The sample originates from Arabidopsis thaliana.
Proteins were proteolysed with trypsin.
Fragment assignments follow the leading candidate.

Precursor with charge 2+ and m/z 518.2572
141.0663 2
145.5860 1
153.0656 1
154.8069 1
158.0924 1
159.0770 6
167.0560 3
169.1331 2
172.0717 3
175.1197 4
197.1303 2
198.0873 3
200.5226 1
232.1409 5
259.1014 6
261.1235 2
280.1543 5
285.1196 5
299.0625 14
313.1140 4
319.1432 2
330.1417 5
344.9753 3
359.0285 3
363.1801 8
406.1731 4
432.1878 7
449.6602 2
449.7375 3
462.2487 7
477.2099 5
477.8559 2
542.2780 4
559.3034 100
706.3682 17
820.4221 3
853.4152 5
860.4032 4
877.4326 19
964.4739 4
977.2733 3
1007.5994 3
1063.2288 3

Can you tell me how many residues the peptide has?
10 residues.

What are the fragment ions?
y5 at 559.3034 | y8 at 877.4326 | y6 at 706.3682 | y3 at 363.1801 | y4 at 462.2487 | b2 at 159.0770 | y2 at 232.1409 | b5 at 477.2099 | b4 at 330.1417 | y5^2 at 280.1543 | b4-NH3 at 313.1140 | y8-NH3 at 860.4032 | y1 at 175.1197 | y5-NH3 at 542.2780 | y9 at 964.4739 | internal SGNF at 406.1731 | y7 at 820.4221 | b3-H2O at 198.0873 | internal GN at 172.0717 | internal GNF at 319.1432 | internal PV-CO at 169.1331 | internal PV at 197.1303 | b2-H2O at 141.0663 | y1-NH3 at 158.0924

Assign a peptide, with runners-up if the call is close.
ASGNFPVMGR
Assignment confidence: 99%
Competing matches: none